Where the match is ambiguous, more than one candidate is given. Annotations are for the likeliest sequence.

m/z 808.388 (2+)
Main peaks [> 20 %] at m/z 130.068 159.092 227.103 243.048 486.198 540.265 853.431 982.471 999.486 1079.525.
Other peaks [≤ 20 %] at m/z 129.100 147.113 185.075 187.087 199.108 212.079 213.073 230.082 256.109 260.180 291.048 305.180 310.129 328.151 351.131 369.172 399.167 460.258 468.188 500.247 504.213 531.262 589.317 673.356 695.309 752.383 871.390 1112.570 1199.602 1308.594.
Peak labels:
ion	m/z
y_1	147.113
y_3	305.180
y_6	673.356
y_9	999.486
y_9^2	500.247
y_10	1112.570
y_11	1199.602
b_4	504.213
b_3-18	399.167
b_4-18	486.198
int PNDRPD	695.309
imm(W)	159.092
Peptide call: ETWSLPNDRPDGTK
Confidence: probable, 90%
Close rivals: none in contention
Modifications: none; Monoisotopic mass: 1614.7638 Da; Share of listed intensity explained: 39%; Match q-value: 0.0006; Measured neutral mass: 1614.761 Da; Order taken from the database: E1-W3, P6-D8, R9-D11, G12-T13

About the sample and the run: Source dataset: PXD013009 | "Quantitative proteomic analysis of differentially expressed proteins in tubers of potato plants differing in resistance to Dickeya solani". Derived from Solanum tuberosum. Sample details: material: tuber tissue. Digest: trypsin. Mass spectrometer: Q Exactive.